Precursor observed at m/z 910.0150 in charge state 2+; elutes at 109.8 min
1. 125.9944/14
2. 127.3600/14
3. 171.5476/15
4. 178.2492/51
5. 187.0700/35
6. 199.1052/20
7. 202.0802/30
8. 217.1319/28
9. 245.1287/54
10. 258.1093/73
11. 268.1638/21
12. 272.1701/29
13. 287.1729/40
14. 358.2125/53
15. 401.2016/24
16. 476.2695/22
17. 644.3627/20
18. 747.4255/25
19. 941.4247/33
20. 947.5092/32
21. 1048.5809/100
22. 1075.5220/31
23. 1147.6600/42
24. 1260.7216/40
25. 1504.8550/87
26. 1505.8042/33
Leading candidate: SGGLPFLVTTVLSAEVTK (highly likely, 90%)
Mass error: +0.9 ppm; Explained intensity: 46%; Observed mass: 1818.015 Da
Fragment annotation:
202.0802  b3
268.1638  GLP internal
358.2125  LPF internal
401.2016  LSAE internal
476.2695  y4
747.4255  y7
1048.5809  y10
1147.6600  y11
1260.7216  y12
1504.8550  y14

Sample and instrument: Protease: trypsin. Dissociation method: HCD.